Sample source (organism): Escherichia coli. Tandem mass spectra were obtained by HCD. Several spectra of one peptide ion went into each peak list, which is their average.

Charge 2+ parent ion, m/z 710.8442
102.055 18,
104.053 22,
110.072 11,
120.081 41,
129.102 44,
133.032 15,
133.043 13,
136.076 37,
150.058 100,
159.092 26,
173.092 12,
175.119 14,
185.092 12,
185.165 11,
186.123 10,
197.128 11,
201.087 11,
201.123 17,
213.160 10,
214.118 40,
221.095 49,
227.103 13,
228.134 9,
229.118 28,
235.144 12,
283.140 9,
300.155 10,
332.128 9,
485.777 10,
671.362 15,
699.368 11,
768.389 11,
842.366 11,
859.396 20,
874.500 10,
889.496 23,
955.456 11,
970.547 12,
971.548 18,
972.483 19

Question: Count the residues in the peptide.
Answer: Number of residues: 13.

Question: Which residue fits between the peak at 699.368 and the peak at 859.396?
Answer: Subtraction gives 160.028, which matches the residue mass of cysteine (C) with carbamidomethylation (160.031).

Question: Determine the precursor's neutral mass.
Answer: From (m/z − 1.00728) × 2 we get 1419.674 Da.

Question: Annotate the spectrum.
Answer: 102.055 imm E, 104.053 imm M, 133.043 imm C(cam), 150.058 y(1), 186.123 a(2), 214.118 b(2), 221.095 y(2), 300.155 int. VEA, 332.128 y(3)-H2O, 699.368 b(7), 842.366 b(8)-NH3, 859.396 b(8), 955.456 b(9)-NH3, 972.483 b(9)

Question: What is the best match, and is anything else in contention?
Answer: VNVGDTLC[Carbamidomethyl]IVEAM
Estimated confidence: 0.99

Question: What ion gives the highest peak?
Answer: What appears at m/z 150.058 is y(1), namely the last residue (M), charge 1+.